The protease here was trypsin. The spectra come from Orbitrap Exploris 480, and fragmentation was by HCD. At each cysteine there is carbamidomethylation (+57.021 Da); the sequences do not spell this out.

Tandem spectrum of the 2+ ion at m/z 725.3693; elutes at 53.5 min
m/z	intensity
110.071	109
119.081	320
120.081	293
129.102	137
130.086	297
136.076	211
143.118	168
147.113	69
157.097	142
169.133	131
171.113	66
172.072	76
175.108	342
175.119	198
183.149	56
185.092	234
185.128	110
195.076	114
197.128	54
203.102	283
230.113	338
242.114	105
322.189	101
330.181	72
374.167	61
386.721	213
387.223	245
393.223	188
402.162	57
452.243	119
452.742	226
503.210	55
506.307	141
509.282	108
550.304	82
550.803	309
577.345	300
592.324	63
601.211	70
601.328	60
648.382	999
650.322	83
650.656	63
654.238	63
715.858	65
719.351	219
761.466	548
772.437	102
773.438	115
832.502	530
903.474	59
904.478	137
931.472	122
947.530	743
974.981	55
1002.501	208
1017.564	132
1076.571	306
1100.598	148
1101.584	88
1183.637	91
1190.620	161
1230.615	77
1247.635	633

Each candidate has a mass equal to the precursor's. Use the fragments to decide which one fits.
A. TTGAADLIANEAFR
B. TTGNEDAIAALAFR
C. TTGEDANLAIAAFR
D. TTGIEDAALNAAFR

Chosen: B (TTGNEDAIAALAFR). How many b and y ions does each candidate match? 6 for A, 15 for B, 9 for C and 6 for D.

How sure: confident, 99%
Peaks accounted for:
F immonium: 120.081
internal-GN: 172.072
a2: 175.108
y1: 175.119
b2-H2O: 185.092
internal-AI: 185.128
b2: 203.102
b3-H2O: 242.114
y2: 322.189
b4: 374.167
y3: 393.223
internal-TGNE: 402.162
b5: 503.210
y4: 506.307
y5: 577.345
b6-NH3: 601.211
y6: 648.382
y7: 761.466
y8: 832.502
y9: 947.530
y10: 1076.571
y11: 1190.620
y12-NH3: 1230.615
y12: 1247.635